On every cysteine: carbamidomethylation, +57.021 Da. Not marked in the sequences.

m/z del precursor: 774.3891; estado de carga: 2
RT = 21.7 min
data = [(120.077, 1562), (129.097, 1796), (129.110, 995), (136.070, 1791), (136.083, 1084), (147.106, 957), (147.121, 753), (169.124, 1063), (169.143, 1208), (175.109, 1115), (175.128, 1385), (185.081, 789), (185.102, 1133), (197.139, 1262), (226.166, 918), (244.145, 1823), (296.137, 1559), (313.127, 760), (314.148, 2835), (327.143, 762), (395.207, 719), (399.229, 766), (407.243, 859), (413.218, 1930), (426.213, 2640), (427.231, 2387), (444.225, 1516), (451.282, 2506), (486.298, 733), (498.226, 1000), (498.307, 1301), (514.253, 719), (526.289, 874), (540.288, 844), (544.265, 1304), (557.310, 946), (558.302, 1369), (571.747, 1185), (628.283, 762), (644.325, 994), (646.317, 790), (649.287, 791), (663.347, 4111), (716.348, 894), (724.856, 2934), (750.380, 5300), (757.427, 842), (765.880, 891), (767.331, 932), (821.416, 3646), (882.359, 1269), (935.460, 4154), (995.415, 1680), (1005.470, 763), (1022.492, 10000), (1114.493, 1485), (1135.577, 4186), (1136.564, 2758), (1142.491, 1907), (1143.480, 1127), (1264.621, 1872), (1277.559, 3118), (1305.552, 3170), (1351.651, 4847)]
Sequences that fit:
* VPSELSNASPDYIR - high, 99%
Bonds covered: 9 of 13
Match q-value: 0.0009
Protein match: Protein transport protein SEC24 (SEC24, P40482)
Measured neutral mass: 1546.764 Da
Cleavage: one end was not made by the enzyme
Peak labels:
ion	m/z
PSELS internal	514.253
b5	526.289
y5-17	646.317
y5	663.347
y13-17^2+	716.348
y13^2+	724.856
y6	750.380
precursor-17^2+	765.880
y7	821.416
y8	935.460
y9-17	1005.470
y9	1022.492
y10	1135.577
y11	1264.621
y12	1351.651

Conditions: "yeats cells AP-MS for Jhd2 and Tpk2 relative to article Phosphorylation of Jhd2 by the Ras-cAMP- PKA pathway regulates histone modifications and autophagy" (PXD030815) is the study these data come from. Organism of origin: Saccharomyces cerevisiae. Conditions of this sample: material: affinity-purified protein complexes from cell lysate; medium: YPD rich medium; time: grown to OD600 1.0; extract: anti-FLAG or IgG bead affinity purification, on-bead trypsin digest. The peptides come from proteins digested with trypsin. Tandem mass spectra were obtained on Q Exactive HF by means of HCD fragmentation.